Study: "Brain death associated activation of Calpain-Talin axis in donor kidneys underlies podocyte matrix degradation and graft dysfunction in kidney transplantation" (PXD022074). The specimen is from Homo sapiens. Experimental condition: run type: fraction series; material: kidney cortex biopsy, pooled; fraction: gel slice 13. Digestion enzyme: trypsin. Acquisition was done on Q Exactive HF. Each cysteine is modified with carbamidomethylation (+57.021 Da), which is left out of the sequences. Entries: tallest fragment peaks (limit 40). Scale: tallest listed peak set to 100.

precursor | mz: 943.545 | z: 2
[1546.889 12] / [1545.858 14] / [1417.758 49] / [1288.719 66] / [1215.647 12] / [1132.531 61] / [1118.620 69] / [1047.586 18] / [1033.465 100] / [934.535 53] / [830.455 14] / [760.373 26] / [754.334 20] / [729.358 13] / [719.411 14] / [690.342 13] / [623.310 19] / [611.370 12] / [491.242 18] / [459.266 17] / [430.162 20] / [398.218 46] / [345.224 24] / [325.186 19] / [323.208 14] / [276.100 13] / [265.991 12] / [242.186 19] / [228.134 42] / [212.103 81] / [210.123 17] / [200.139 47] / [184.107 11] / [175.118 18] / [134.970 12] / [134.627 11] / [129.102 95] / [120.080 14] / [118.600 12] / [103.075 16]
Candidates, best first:
#1 QVLKEGIAQTVFLGLNR (prob. 99%)
Mods: none; Molecular formula: C85H144N24O24; Theoretical neutral mass: 1885.0785 Da; Cleavages seen: 9 of 16; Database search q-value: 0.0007; Protein match: Glutathione synthetase (GSS, P48637); Neutral mass: 1885.075 Da; Order not shown by the fragments: Q1-V2, G6-I7, Q9-V11, F12-L13, G14-N16
Ions assigned: F immonium at 120.080, y1 at 175.118, a2 at 200.139, b2-H2O at 210.123, b2 at 228.134, b3-H2O at 323.208, y4 at 459.266, y6 at 719.411, p-H2O++ at 934.535, y9 at 1047.586, y10 at 1118.620, y12 at 1288.719, y13 at 1417.758, y14 at 1545.858